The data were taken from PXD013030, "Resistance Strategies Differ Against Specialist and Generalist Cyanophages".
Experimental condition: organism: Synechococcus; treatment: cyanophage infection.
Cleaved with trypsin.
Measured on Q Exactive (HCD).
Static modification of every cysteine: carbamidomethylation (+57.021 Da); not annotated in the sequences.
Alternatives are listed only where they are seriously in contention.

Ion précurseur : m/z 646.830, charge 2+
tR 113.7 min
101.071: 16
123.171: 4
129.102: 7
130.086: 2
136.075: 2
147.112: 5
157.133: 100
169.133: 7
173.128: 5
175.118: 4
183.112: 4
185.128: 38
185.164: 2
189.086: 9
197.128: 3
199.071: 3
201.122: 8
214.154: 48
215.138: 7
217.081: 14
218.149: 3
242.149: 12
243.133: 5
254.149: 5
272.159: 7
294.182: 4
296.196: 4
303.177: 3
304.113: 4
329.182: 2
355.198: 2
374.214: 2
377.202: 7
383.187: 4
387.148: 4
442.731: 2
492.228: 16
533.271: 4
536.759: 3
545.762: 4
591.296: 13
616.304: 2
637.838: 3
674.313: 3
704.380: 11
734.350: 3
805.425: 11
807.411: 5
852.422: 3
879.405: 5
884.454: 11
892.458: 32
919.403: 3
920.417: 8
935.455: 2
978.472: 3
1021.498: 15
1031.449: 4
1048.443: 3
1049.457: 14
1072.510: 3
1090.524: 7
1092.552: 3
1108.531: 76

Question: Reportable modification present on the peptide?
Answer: Modifications to report: none.

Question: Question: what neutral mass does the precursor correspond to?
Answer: The value is 1291.645 Da, the product of (m/z − 1.00728) and 2.

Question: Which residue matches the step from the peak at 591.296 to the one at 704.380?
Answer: A difference of 113.084 is observed; it matches leucine or isoleucine (L/I), residue mass 113.084.

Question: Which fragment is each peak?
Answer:
- 147.112: y1 +K
- 377.202: y3 +TE
- 492.228: y4 +D
- 591.296: y5 +V
- 704.380: y6 +L
- 805.425: y7 +T
- 892.458: y8 +S
- 1021.498: y9 +E
- 1108.531: y10 +S
- 185.128: b2 +AI
- 272.159: b3 +S
- 129.102: y1-H2O
- 130.086: y1-NH3
- 1090.524: y10-H2O
- 545.762: y10-H2O++
- 254.149: b3-H2O
- 383.187: b4-H2O
- 157.133: a2
- 173.128: int. IS-CO
- 183.112: int. IS-H2O
- 189.086: int. ST
- 197.128: int. TL-H2O
- 199.071: int. SE-H2O
- 201.122: int. IS
- 215.138: int. TL
- 217.081: int. SE
- 304.113: int. SES

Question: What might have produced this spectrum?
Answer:
  AISESTLVDTEK (99%)

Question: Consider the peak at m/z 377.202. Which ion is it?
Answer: m/z 377.202: y3, the last 3 residues (TEK), charge 1+.

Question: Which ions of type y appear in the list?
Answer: y1, y3, y4, y5, y6, y7, y8, y9 and y10.

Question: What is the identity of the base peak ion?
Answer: m/z 157.133 is assigned as a2, that is, the first 2 residues (AI), charge 1+, minus CO.

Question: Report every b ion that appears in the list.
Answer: b2 and b3.